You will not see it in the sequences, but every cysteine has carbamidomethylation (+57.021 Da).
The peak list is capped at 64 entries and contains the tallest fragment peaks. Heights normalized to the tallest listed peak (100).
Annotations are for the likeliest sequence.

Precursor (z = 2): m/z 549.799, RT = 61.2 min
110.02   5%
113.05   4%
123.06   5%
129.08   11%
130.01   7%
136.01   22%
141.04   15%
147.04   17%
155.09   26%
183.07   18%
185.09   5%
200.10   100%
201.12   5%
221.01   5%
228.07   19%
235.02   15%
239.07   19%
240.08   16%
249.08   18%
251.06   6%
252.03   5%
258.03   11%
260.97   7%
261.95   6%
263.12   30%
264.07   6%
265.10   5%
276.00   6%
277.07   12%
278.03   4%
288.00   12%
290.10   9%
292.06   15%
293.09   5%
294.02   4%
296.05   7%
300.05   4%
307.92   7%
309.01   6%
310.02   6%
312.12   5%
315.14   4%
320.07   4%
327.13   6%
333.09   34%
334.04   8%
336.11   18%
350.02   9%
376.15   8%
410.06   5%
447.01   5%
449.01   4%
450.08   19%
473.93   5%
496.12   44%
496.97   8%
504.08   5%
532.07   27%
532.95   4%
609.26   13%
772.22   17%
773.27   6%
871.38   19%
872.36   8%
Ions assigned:
mz,ion
147.04,y1+
276.00,y2+
333.09,y3+
496.12,y4+
249.08,y4++
609.26,y5+
772.22,y6+
871.38,y7+
228.07,b2+
327.13,b3+
129.08,y1-H2O+
258.03,y2-H2O+
315.14,y3-H2O+
200.10,a2+
136.01,imm(Y)
496.97,y4+ iso1
773.27,y6+ iso1
872.36,y7+ iso1
Sequence: NIVYLYGEK, probability 99%
Theoretical neutral mass: 1097.5757 Da
Cleavages seen: 7 of 8
Order taken from the database: N1-I2

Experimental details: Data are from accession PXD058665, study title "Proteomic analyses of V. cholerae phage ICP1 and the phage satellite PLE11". Species listed for the study: Vibrio cholerae O1 biovar El Tor str. N16961 and Vibrio phage ICP1_2006_E. Cleaved with trypsin. Recorded with HCD fragmentation (instrument: Orbitrap Fusion Lumos). Fragment masses are of low resolution, good to about 0.5 m/z.